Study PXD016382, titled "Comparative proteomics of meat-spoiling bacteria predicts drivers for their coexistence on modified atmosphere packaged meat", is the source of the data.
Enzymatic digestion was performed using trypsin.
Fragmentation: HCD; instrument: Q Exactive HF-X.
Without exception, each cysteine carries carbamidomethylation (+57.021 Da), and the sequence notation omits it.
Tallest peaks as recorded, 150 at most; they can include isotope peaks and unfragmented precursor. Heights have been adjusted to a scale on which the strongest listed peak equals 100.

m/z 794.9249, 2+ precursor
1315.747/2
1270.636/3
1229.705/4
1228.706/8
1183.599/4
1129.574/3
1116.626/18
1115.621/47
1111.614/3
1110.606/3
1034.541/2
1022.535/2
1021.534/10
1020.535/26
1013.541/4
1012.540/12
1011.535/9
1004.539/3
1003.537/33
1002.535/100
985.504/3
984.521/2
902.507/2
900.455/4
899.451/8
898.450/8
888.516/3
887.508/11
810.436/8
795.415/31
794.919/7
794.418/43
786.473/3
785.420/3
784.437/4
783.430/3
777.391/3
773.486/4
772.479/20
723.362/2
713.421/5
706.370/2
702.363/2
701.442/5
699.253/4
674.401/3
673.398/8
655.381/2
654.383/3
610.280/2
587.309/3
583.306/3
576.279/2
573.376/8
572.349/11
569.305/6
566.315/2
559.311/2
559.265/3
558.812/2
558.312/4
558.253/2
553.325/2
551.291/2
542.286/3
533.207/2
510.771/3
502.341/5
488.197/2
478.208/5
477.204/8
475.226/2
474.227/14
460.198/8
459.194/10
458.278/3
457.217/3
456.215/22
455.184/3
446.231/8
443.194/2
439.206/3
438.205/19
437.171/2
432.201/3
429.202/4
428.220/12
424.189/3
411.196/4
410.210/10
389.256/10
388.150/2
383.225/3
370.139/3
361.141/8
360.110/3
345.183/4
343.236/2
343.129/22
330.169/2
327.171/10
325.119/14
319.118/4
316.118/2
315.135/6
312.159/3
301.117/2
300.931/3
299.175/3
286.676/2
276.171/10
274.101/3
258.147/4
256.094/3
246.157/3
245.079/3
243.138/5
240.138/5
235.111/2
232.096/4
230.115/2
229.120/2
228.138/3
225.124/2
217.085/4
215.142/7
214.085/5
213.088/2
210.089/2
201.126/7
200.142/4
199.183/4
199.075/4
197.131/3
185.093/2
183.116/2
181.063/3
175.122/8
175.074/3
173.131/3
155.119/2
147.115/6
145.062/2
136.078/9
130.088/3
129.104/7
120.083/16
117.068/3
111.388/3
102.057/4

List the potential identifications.
ESGSLIN[+0.9840]DAQALITR
Confidence in the match: 99%
Other contenders: n/a

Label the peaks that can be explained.
175.122 y1
276.171 y2
389.256 y3
502.341 y4
573.376 y5
701.442 y6
772.479 y7
887.508 y8
1002.535 y9
1115.621 y10
558.312 y10++
1228.706 y11
1315.747 y12
217.085 b2
361.141 b4
474.227 b5
587.309 b6
984.521 y9-H2O
985.504 y9-NH3
199.075 b2-H2O
256.094 b3-H2O
343.129 b4-H2O
456.215 b5-H2O
569.305 b6-H2O
102.057 a1
446.231 a5
794.919 parent++
117.068 int. SG-CO
145.062 int. SG
173.131 int. SL-CO
183.116 int. SL-H2O
197.131 int. IT-H2O
201.126 int. SL
214.085 int. SGS-H2O
215.142 int. IT
229.120 int. IN[+0.9840]
232.096 int. SGS
240.138 int. GSL-H2O
258.147 int. GSL
315.135 int. DAQ
345.183 int. SGSL
457.217 b5-H2O M+1
475.226 b5 M+1
558.812 y10++ M+1
559.311 y10++ M+2
773.486 y7 M+1
888.516 y8 M+1
1003.537 y9 M+1
1004.539 y9 M+2
1116.626 y10 M+1
1229.705 y11 M+1

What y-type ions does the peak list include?
y1, y2, y3, y4, y5, y6, y7, y8, y9, y10, y11 and y12.